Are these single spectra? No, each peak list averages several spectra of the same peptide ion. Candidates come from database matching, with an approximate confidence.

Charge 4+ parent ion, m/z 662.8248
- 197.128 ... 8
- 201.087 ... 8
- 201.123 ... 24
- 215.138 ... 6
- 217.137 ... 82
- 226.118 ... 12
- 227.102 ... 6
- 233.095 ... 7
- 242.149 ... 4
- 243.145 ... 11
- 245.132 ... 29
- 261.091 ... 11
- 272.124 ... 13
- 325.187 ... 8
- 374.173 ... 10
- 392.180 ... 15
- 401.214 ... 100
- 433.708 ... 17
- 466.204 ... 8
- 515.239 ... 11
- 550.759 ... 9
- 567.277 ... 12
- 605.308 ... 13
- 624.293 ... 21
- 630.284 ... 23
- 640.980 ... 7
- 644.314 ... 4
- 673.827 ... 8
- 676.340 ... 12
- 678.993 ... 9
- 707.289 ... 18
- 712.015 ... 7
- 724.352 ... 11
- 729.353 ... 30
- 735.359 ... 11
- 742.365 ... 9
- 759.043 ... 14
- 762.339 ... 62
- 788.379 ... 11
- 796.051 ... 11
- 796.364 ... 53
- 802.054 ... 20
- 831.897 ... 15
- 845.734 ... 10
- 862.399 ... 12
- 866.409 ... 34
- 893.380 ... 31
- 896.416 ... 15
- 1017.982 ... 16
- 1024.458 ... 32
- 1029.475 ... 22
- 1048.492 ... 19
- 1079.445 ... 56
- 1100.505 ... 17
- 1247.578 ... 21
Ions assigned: 201.087 internal EA, 201.123 internal TV, 217.137 a_2, 227.102 internal PE, 233.095 internal ME-CO, 242.149 internal AAV, 243.145 internal NK, 245.132 b_2, 261.091 internal ME, 272.124 internal EAA, 374.173 b_3, 401.214 y_3, 433.708 y_7²⁺, 466.204 internal HVND, 515.239 y_8²⁺, 550.759 y_9²⁺, 624.293 y_10²⁺, 630.284 y_5, 673.827 y_11²⁺, 724.352 y_12²⁺, 729.353 b_7, 735.359 y_20³⁺, 759.043 y_21³⁺, 788.379 y_14²⁺, 802.054 y_22³⁺, 831.897 y_15²⁺, 845.734 y_23³⁺, 866.409 y_7, 896.416 y_16²⁺, 1029.475 y_8, 1100.505 y_9, 1247.578 y_10
Proposed peptides:
1. LMEAAVNKESGATVFAYHVNDPER (0.99)
Mods: none
Formula: C115H178N32O38S
Calculated monoisotopic mass: 2647.2701 Da
Bonds covered: 16 of 23
Order taken from the database: A5-N7, G11-A12, H18-V19, N20-D21, P22-R24

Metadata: The sample derives from Escherichia coli. The fragments were produced by HCD.